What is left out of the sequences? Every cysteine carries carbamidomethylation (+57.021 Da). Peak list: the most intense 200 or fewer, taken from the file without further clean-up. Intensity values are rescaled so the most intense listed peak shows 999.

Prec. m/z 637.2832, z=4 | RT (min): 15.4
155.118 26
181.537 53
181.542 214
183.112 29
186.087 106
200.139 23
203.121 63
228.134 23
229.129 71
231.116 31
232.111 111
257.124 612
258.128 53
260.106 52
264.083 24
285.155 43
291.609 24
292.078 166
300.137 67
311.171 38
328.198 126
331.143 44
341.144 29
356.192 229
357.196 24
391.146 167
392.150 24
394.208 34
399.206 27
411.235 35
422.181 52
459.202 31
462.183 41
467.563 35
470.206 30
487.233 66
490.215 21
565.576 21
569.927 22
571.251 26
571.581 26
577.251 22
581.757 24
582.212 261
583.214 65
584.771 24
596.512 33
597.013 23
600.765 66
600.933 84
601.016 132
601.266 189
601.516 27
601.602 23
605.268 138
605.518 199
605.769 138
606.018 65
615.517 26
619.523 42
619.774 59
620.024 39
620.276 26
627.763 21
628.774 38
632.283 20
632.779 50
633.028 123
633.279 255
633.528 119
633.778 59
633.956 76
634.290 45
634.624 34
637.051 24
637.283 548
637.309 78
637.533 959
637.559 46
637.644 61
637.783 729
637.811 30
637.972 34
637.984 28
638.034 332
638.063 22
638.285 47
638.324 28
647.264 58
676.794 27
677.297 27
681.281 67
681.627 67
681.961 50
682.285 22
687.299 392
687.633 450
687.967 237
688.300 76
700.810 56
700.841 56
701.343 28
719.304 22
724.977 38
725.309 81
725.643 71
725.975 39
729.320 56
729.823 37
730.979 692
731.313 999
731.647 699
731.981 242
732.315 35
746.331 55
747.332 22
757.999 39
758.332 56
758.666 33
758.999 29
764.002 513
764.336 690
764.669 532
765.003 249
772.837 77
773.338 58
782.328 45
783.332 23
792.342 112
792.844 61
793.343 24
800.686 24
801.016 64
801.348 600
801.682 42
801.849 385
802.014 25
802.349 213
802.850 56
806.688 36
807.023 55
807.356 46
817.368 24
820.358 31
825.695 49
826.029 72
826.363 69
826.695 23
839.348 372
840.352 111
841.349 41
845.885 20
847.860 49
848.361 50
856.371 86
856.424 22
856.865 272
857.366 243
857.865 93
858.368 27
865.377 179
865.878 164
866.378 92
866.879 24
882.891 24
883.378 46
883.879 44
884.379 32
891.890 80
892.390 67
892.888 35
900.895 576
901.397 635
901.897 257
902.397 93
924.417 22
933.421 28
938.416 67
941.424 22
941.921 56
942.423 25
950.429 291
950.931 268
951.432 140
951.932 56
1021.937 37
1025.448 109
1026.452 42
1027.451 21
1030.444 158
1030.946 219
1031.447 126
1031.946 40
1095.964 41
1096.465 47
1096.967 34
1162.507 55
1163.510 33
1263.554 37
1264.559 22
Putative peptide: AGQVMCVAQGSGHTHSVGTVCCSR
Confidence: confident
PTMs: only the fixed ones
Theoretical neutral mass: 2545.1043 Da
Cleavages seen: 21 of 23
Protein match: Transducin beta-like protein 3 (TBL3, Q12788)
Position in protein: 408-431
Neutral mass: 2545.104 Da
Interpreted peaks:
422.181 y3
582.212 y4
291.609 y4++
681.281 y5
341.144 y5++
782.328 y6
839.348 y7
938.416 y8
1025.448 y9
1162.507 y10
581.757 y10++
1263.554 y11
632.283 y11++
700.810 y12++
729.320 y13++
772.837 y14++
801.348 y15++
865.377 y16++
577.251 y16+++
900.895 y17++
600.933 y17+++
950.429 y18++
633.956 y18+++
1030.444 y19++
687.299 y19+++
1095.964 y20++
730.979 y20+++
764.002 y21+++
806.688 y22+++
605.268 y22++++
825.695 y23+++
619.523 y23++++
257.124 b3
356.192 b4
487.233 b5
647.264 b6
746.331 b7
817.368 b8
569.927 b17+++
882.891 b18++
933.421 b19++
792.342 y15-H2O++
856.371 y16-H2O++
856.865 y16-NH3++
891.890 y17-H2O++
941.424 y18-H2O++
941.921 y18-NH3++
1021.937 y19-NH3++
470.206 b5-NH3
633.279 b13-H2O++
924.417 b19-H2O++
229.129 a3
328.198 a4
632.779 precursor-H2O++++
633.028 precursor-NH3++++
637.283 precursor++++
186.087 GQ internal
200.139 QV-CO internal
203.121 VM-CO internal
228.134 QV internal
231.116 VM internal
232.111 CV-CO internal
260.106 CV internal
264.083 MC-CO internal
285.155 GQV internal
292.078 MC internal
331.143 CVA internal
391.146 VMC internal
459.202 CVAQ internal
462.183 MCVA internal
490.215 VMCV internal
258.128 b3 13C
357.196 b4 13C
392.150 VMC internal 13C
583.214 y4 13C
605.518 y22++++ 13C
605.769 y22++++ 13C2
606.018 y22++++ 13C3
619.774 y23++++ 13C
620.024 y23++++ 13C2
620.276 y23++++ 13C3
633.778 b13-H2O++ 13C
634.290 y18+++ 13C
634.624 y18+++ 13C2
637.533 precursor++++ 13C
637.783 precursor++++ 13C2
682.285 y5 13C
687.633 y19+++ 13C
687.967 y19+++ 13C2
688.300 y19+++ 13C3
729.823 y13++ 13C
731.313 y20+++ 13C
731.647 y20+++ 13C2
731.981 y20+++ 13C3
747.332 b7 13C
764.336 y21+++ 13C
764.669 y21+++ 13C2
765.003 y21+++ 13C3
773.338 y14++ 13C
783.332 y6 13C
792.844 y15-H2O++ 13C
793.343 y15-H2O++ 13C2
801.849 y15++ 13C
802.349 y15++ 13C2
802.850 y15++ 13C3
807.023 y22+++ 13C
807.356 y22+++ 13C2
826.029 y23+++ 13C
826.363 y23+++ 13C2
826.695 y23+++ 13C3
840.352 y7 13C
841.349 y7 13C2
857.366 y16-NH3++ 13C
857.865 y16-NH3++ 13C2
858.368 y16-NH3++ 13C3
865.878 y16++ 13C
866.378 y16++ 13C2
866.879 y16++ 13C3
892.390 y17-H2O++ 13C
892.888 y17-H2O++ 13C2
901.397 y17++ 13C
901.897 y17++ 13C2
902.397 y17++ 13C3
942.423 y18-NH3++ 13C
950.931 y18++ 13C
951.432 y18++ 13C2
951.932 y18++ 13C3
1026.452 y9 13C
1027.451 y9 13C2
1030.946 y19++ 13C
1031.447 y19++ 13C2
1031.946 y19++ 13C3
1096.465 y20++ 13C
1096.967 y20++ 13C2
1163.510 y10 13C
1264.559 y11 13C

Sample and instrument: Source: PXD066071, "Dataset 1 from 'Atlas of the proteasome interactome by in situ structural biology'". In terms of species, the sample is from Homo sapiens. Cleaved with trypsin. Note that the instrument was Orbitrap Eclipse.